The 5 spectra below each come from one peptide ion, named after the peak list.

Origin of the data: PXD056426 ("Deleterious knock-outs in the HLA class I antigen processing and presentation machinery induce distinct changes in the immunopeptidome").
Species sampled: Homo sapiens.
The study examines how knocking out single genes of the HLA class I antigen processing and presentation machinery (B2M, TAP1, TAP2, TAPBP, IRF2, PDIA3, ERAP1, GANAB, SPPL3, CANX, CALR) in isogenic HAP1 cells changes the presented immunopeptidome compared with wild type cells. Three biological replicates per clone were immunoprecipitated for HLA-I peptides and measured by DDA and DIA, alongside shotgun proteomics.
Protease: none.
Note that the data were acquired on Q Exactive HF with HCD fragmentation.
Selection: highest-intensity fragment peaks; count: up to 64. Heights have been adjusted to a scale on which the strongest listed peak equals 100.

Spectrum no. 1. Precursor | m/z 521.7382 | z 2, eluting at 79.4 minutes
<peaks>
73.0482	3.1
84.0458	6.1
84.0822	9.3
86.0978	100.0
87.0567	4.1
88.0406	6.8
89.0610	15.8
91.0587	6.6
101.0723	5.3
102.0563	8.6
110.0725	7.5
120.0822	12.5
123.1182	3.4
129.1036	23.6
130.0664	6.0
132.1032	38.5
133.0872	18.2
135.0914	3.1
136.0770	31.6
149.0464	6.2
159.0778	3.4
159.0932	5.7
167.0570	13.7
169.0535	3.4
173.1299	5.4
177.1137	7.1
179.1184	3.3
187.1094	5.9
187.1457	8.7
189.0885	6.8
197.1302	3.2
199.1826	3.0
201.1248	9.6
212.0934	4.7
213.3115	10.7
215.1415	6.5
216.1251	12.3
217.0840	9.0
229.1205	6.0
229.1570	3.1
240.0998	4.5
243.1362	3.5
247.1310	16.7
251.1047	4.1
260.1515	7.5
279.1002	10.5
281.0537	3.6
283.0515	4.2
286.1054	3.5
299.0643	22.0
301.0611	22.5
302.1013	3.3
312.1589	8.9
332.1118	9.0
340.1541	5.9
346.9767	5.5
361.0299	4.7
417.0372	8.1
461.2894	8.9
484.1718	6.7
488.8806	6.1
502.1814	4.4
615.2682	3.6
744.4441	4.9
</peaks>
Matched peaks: y1 +L = 132.1032, y2 +D = 247.1310, b2 +SE = 217.0840, b3 +D = 332.1118, y2-H2O = 229.1205, b5-H2O = 502.1814, b6-H2O = 615.2682, a2 = 189.0885, imm E-H2O = 84.0458, imm L/I = 86.0978, imm D = 88.0406, imm E = 102.0563, imm Y = 136.0770
Top hit: SEDSTIYDL [0.98]
Modified residues: none

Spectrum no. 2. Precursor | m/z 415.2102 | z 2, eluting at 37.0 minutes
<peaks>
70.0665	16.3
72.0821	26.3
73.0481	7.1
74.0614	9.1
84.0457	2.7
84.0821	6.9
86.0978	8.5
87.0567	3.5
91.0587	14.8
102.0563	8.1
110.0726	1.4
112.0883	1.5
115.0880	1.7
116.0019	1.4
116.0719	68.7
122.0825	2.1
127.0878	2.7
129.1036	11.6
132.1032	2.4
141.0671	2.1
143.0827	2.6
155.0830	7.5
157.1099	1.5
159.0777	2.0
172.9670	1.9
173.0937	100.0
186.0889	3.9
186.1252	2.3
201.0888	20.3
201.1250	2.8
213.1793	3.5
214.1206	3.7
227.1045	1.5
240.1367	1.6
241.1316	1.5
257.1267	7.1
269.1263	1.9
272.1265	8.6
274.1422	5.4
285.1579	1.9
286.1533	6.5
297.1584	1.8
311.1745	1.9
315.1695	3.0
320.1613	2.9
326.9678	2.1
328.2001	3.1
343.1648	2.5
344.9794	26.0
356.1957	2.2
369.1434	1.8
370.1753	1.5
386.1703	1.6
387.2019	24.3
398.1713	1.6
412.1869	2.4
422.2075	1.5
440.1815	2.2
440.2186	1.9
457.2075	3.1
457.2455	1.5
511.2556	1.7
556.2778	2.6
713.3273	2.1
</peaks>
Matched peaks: y1 +P = 116.0719, y2 +G = 173.0937, y3 +T = 274.1422, b2 +AE = 201.0888, b3 +A = 272.1265, b4 +A = 343.1648, b5 +N = 457.2075, b6 +V = 556.2778, y2-H2O = 155.0830, b5-NH3 = 440.1815, a4 = 315.1695, internal AA-CO = 115.0880, internal TG-H2O = 141.0671, internal AA = 143.0827, internal TG = 159.0777, internal AN = 186.0889, internal NV-CO = 186.1252, internal VT = 201.1250, internal NV = 214.1206, internal AAN = 257.1267, internal ANV = 285.1579, internal AANV = 356.1957, internal EAAN = 386.1703, imm P = 70.0665, imm V = 72.0821, imm T = 74.0614, imm E-H2O = 84.0457, imm N = 87.0567, imm E = 102.0563
Top hit: AEAANVTGP [0.99]
Modified residues: none

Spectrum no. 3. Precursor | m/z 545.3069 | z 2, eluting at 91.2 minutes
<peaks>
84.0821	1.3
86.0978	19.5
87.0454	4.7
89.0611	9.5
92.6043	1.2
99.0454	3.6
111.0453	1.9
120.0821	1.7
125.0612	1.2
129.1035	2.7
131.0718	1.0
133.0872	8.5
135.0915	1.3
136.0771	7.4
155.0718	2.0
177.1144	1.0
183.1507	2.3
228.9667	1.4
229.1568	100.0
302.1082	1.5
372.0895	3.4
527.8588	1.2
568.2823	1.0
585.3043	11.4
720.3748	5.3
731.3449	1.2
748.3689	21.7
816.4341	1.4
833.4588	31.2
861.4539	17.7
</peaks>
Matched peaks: y2 +PL = 229.1568, b5 = 585.3043, b6 +Y = 748.3689, b7 +I = 861.4539, b5-NH3 = 568.2823, b6-NH3 = 731.3449, a6 = 720.3748, a7 = 833.4588, imm L/I = 86.0978, imm Y = 136.0771
Top hit: REGLEYIPL [0.90]
Modified residues: none

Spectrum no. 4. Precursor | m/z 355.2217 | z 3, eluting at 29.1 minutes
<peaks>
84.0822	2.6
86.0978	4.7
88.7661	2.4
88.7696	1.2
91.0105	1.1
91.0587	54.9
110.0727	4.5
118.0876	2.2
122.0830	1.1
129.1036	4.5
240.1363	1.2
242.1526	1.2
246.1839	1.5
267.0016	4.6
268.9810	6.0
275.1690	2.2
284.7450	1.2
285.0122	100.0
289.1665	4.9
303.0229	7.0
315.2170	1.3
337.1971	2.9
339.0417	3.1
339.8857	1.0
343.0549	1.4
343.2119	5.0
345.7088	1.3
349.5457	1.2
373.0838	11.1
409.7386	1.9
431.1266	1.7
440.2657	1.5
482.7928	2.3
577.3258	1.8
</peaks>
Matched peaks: y1 +V = 118.0876, y2 +K = 246.1839, b3 +RSV = 343.2119, b4 +P = 440.2657, b5 +H = 577.3258, b5²⁺ = 289.1665, b6²⁺ +L = 345.7088, b7²⁺ +Q = 409.7386, b6-NH3²⁺ = 337.1971, a3 = 315.2170, precursor-NH3³⁺ = 349.5457, imm K-NH3 = 84.0822, imm L/I = 86.0978, imm H = 110.0727
Top hit: RSVPHLQKV [0.90]
Modified residues: none

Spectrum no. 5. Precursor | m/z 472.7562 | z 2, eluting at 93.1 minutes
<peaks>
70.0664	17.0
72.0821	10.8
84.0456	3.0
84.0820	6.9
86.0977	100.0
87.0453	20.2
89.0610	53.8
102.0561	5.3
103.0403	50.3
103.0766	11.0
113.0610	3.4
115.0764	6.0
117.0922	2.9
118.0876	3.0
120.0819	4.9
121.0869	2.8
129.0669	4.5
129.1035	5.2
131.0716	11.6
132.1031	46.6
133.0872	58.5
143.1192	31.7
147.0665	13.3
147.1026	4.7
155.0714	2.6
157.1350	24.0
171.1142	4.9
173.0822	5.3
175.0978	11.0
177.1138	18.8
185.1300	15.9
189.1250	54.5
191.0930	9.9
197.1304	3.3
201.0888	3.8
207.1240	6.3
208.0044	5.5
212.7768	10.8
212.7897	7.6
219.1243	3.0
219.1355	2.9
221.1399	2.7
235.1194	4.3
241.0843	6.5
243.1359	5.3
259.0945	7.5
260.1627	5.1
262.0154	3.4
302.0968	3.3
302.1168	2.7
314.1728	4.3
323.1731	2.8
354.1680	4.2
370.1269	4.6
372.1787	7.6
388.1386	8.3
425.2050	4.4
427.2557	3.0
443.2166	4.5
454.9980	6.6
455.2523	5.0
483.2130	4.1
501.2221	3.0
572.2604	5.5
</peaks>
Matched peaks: y1 +L = 132.1031, y2 +G = 189.1250, y3 +A = 260.1627, b2 +AL = 185.1300, b3 +E = 314.1728, b4 +E = 443.2166, b5 +E = 572.2604, y2-H2O = 171.1142, b4-H2O = 425.2050, a2 = 157.1350, internal LEE-H2O = 354.1680, internal EEE-H2O = 370.1269, internal LEE = 372.1787, internal EEE = 388.1386, internal LEEE = 501.2221, imm E-H2O = 84.0456, imm L/I = 86.0977, imm E = 102.0561
Top hit: ALEEELAGL [0.95]
Modified residues: none